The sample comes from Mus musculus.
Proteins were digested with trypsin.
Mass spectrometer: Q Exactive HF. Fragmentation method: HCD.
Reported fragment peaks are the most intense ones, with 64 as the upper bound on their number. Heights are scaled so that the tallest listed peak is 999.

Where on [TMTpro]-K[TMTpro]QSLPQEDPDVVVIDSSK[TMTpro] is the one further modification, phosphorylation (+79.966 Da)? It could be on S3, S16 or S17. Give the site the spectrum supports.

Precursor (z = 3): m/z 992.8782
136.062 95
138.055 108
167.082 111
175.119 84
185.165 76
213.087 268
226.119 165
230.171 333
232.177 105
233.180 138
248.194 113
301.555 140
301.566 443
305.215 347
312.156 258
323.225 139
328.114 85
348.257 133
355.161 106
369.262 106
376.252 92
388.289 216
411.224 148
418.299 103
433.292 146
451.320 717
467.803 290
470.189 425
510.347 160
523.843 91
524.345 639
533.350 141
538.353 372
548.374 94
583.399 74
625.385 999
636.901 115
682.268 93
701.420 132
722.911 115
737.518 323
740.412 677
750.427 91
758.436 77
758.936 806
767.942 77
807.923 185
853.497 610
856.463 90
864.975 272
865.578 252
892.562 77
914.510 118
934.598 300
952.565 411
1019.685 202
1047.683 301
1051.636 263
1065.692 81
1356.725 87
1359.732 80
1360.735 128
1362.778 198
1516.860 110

The site is S3, and the peptide is written [TMTpro]-K[TMTpro]QS[Phospho]LPQEDPDVVVIDSSK[TMTpro]. There is a fit between y3 at 625.385, y4 at 740.412 and y5 at 853.497 and S3, and none between y3 at 625.385, y4 at 740.412 and y5 at 853.497 and S16. Evidence: y3 at 625.385, y4 at 740.412 and y5 at 853.497. Fits S3. Does not fit S17.

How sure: 0.99
What each peak is:
213.087: DP internal
226.119: PQ internal
305.215: cleaved tag
312.156: PDV internal
328.114: DPD internal
355.161: PQE internal
369.262: b1(2+)
411.224: PDVV internal
433.292: b2(2+)
451.320: y1
467.803: b3-H3PO4(2+)
470.189: PQED internal
524.345: b4-H3PO4(2+)
538.353: y2
625.385: y3
636.901: b6-H3PO4(2+)
682.268: PQEDPD internal
701.420: b7-H3PO4(2+)
737.518: b1
740.412: y4
758.936: b8-H3PO4(2+)
807.923: b8(2+)
853.497: y5
864.975: b10-H3PO4(2+)
865.578: b2
914.510: b11-H3PO4(2+)
934.598: b3-H3PO4
952.565: y6
1047.683: b4-H3PO4
1051.636: y7
1362.778: y10
1516.860: b8-H3PO4